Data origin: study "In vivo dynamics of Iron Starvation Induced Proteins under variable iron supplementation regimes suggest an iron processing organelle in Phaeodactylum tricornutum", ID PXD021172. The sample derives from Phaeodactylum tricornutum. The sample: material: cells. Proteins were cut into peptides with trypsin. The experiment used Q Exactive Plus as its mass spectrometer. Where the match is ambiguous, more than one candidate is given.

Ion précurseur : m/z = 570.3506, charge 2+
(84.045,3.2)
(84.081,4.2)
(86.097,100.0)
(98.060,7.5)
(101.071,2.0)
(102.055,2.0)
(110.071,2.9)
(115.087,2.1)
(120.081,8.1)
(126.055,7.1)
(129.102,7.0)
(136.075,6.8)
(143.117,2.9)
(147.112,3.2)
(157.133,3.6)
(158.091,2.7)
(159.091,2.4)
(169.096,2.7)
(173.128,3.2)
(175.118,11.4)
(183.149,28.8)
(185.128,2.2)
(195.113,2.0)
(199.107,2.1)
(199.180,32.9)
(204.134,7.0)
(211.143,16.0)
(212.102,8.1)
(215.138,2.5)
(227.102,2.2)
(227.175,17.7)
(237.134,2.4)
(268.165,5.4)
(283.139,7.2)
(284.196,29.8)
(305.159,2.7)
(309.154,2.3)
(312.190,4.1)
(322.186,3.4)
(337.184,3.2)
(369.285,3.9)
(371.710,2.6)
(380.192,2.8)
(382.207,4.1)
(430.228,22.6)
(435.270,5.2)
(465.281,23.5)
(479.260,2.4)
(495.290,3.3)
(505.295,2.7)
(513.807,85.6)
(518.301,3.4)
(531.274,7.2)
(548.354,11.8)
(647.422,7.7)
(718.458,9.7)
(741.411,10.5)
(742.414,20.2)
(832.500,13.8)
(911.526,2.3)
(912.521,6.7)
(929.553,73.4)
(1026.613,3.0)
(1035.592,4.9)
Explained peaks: 86.097 -> immonium L/I; 513.807 -> y9^2; 929.553 -> y8; 199.180 -> int(LI-CO); 284.196 -> int(AVL); 183.149 -> a2; 465.281 -> y8^2; 227.175 -> int(LI); 211.143 -> b2; 832.500 -> y7; 548.354 -> y4; 175.118 -> y1; 718.458 -> y6; 120.081 -> immonium F; 212.102 -> int(PN); 647.422 -> y5; 283.139 -> int(PNA); 912.521 -> y8-NH3; 435.270 -> y3; 382.207 -> int(PNAV); 322.186 -> y2; 495.290 -> int(PNAVL); 1026.613 -> y9; 380.192 -> int(PPNA); 305.159 -> y2-NH3; 158.091 -> y1-NH3; 505.295 -> y9-NH3^2; 479.260 -> int(PPNAV); 309.154 -> int(PPN); 195.113 -> int(PP)
Putative peptide: IPPNAVLIFR, 99%
Chemical formula: C55H90N14O12 | Monoisotopic mass: 1138.6863 Da | Precursor error: +0.3 ppm | Share of listed intensity explained: 76% | Bond coverage: 9 of 9 | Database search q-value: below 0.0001 | Protein match: peptidylprolyl isomerase (PTTT1_LOCUS29469, A0A8J9S8U2) | Location: 113-122 | Precursor neutral mass: 1138.687 Da | Order not fixed by the main ion series: none